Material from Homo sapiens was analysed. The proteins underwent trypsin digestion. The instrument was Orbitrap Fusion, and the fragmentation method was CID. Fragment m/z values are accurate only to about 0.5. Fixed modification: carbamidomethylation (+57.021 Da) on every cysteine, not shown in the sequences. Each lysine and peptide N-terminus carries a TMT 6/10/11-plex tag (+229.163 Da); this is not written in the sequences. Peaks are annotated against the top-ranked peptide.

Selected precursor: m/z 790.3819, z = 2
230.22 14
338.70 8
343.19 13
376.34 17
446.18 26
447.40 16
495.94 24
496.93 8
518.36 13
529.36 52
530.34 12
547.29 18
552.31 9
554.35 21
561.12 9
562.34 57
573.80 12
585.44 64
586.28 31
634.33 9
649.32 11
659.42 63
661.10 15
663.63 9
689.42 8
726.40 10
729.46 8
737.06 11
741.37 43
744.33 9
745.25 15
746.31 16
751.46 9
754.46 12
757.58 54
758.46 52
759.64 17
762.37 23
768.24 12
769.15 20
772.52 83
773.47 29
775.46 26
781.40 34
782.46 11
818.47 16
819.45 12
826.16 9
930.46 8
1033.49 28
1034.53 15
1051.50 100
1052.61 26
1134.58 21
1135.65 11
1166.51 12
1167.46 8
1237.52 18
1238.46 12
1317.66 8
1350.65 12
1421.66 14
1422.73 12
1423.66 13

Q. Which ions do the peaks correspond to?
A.
* 547.29 = y5
* 634.33 = y6
* 762.37 = y7
* 446.18 = y8^2
* 1051.50 = y9
* 1166.51 = y10
* 1237.52 = y11
* 343.19 = b1
* 529.36 = b3
* 689.42 = b4
* 818.47 = b5
* 1033.49 = b7
* 744.33 = y7-18
* 781.40 = p-18^2
* 530.34 = b3+i
* 1034.53 = b7+i
* 1052.61 = y9+i
* 1167.46 = y10+i
* 1238.46 = y11+i

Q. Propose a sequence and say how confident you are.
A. LADCEQSPTSSR (near certain, 98%)

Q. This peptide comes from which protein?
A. Cadherin EGF LAG seven-pass G-type receptor 1 (CELSR1, Q9NYQ6), residues 2954 to 2965.